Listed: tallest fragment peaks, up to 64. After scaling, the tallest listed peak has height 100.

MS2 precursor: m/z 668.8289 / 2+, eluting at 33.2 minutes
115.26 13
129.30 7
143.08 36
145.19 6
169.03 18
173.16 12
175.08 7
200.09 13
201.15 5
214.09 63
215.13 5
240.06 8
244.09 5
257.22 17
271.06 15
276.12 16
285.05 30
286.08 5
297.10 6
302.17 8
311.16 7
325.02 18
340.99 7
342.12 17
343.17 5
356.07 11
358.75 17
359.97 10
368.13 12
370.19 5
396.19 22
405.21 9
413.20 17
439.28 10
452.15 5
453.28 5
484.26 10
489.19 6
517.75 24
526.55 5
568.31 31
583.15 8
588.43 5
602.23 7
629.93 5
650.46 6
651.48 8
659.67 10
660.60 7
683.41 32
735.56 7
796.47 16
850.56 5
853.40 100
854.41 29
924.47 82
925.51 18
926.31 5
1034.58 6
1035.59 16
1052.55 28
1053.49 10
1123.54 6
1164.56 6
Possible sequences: {"AAAAQAGLDYETR": 0.99}
Mods: none | Chemical formula: C56H89N17O21 | Bonds covered: 11 of 12 | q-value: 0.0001 | Protein match: Putative aliphatic sulfonates-binding protein (BK022_25670, A0A1S1P084) | Location: 343-355 | Precursor neutral mass: 1335.643 Da
Assignments: 143.08 is b2, 175.08 is y1, 214.09 is b3, 257.22 is a4, 276.12 is y2, 285.05 is b4, 396.19 is b5-17, 405.21 is y3, 413.20 is b5, 484.26 is b6, 517.75 is y9-18^2+, 568.31 is y4, 659.67 is precursor-18^2+, 683.41 is y5, 796.47 is y6, 853.40 is y7, 854.41 is y7 isotope, 924.47 is y8, 925.51 is y8 isotope, 1034.58 is y9-18, 1052.55 is y9, 1053.49 is y9 isotope, 1123.54 is y10

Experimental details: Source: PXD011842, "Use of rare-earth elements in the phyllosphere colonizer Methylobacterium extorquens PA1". The sample under study is from Methylorubrum extorquens PA1. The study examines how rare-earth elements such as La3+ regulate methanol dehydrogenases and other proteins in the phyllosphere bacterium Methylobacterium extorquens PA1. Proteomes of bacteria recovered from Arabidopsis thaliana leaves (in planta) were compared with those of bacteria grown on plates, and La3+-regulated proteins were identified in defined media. The sample: strain: PA1; material: bacterial cells; setting: in planta (Arabidopsis thaliana phyllosphere). The digesting enzyme was trypsin. Acquisition: HCD on Orbitrap Fusion. Fragment m/z values are accurate only to about 0.5.